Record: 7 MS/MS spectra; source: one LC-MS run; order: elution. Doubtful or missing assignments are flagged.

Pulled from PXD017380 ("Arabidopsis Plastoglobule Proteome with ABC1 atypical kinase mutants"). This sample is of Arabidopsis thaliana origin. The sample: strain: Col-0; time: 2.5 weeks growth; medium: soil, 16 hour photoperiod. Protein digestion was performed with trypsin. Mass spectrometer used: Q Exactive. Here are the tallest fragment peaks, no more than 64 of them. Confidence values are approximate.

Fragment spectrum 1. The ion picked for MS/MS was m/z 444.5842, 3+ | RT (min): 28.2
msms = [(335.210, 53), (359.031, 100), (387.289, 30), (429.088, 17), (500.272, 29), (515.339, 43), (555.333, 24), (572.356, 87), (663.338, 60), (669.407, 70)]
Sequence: KEIEYPGQVLR - strong, 90%
Modified residues: none | Molecular formula: C60H98N16O18 | Error: +4.7 ppm | Bonds covered: 4 of 10
Explained peaks:
ion	m/z
y6++	335.210
b4	500.272
y4	515.339
y5-NH3	555.333
y5	572.356
b5	663.338
y6	669.407

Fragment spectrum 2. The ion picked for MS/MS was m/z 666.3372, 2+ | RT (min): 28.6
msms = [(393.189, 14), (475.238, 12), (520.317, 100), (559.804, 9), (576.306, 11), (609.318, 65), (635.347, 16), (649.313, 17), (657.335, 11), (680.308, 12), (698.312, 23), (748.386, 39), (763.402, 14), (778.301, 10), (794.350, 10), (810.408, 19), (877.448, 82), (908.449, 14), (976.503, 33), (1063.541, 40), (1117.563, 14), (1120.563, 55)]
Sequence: NPGSVNQDP[Oxidation]IFK - moderate, 70%
Explained peaks:
ion	m/z
y4	520.317
y11++	609.318
y5	635.347
parent-H2O++	657.335
b7-NH3	680.308
y6	763.402
b8-H2O	794.350
y7	877.448
y8	976.503
y9	1063.541
y10	1120.563

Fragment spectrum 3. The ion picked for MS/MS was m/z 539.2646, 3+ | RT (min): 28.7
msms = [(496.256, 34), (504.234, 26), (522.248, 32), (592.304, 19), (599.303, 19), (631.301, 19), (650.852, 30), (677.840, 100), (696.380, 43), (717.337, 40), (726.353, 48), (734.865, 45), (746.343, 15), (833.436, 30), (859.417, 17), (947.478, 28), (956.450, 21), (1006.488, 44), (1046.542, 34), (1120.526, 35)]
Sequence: FNGGGHVNHSIFW[Oxidation]K - moderate, 75%
Explained peaks:
ion	m/z
y3	496.256
b10++	504.234
y9++	592.304
y12++	677.840
y5	696.380
y13-NH3++	726.353
y13++	734.865
y6	833.436
y7	947.478
y8	1046.542
b11	1120.526

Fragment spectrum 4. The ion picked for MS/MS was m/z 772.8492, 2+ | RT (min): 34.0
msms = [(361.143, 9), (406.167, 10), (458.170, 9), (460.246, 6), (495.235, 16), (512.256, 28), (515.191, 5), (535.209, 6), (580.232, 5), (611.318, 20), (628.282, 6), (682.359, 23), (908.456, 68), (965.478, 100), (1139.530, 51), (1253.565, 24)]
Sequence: YGANC[+71.0371]GPEAVW[+31.9898]FK - weak, 40%
Explained peaks:
ion	m/z
b4	406.167
internal C[+71.0371]GPE	458.170
y3-NH3	495.235
y3	512.256
b5	580.232
y4	611.318
y5	682.359
y7	908.456
y8	965.478
y9	1139.530
y10	1253.565

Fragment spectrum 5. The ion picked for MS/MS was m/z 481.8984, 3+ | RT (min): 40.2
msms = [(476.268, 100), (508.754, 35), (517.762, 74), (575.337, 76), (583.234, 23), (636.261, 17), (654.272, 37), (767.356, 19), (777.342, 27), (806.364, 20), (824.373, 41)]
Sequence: FFDPLGLAADPEK with an aluminium ion in place of three protons (+23.958 Da); the site is not settled - weak, 40%
Explained peaks:
ion	m/z
y10-H2O++	508.754
y10++	517.762
y5	583.234
y6-H2O	636.261
y6	654.272
y7	767.356
y8-H2O	806.364
y8	824.373

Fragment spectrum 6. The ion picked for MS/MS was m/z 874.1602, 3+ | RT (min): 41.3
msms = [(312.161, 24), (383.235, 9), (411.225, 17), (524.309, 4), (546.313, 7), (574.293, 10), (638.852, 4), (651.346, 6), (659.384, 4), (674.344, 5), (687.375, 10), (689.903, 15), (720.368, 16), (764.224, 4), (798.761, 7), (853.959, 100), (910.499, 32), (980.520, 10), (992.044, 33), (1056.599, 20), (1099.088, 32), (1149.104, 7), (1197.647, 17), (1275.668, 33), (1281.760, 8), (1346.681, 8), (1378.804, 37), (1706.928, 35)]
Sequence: LIPVDVYLPGC[+71.0371]PPKPEAVIDAITK via the M+1 peak - strong, 90%
Species: Arabidopsis thaliana
Explained peaks:
ion	m/z
internal PVDV	411.225
internal PVDVY	574.293
internal PVDVYL	687.375
y13++	689.903
y16++	853.959
y17++	910.499
b18++	980.520
y18++	992.044
y10	1056.599
y20++	1099.088
y12	1281.760
y13	1378.804
y16	1706.928

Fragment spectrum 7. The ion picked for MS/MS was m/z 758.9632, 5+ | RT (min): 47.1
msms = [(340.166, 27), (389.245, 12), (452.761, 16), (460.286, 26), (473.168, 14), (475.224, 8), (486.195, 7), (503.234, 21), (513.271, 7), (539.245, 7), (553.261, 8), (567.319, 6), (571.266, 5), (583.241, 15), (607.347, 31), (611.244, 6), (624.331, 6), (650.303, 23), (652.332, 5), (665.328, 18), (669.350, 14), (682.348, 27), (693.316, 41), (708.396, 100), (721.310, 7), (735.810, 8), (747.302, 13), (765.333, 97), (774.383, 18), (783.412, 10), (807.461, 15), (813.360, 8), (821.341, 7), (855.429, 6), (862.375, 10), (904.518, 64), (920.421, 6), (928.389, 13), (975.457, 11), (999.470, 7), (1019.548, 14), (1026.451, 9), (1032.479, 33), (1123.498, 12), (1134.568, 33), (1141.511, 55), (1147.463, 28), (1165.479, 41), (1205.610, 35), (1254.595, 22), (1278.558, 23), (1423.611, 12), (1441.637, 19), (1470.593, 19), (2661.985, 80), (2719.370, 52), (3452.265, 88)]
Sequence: INGLDGVGEGNDLYPGGQYFDPLGLADDPVTFAELK with an aluminium ion in place of three protons (+23.958 Da) (unlocalised) - weak, 40%
Explained peaks:
ion	m/z
y3	389.245
y8++	452.761
b5	513.271
b6-NH3	553.261
internal PLGLAD	567.319
y5	607.347
b7-NH3	652.332
b7	669.350
y6	708.396
y7	807.461
b9	855.429
y8	904.518
y9	1019.548
y10	1134.568
b12-H2O	1147.463
b12	1165.479
y11	1205.610
b13	1278.558
b14-H2O	1423.611
b14	1441.637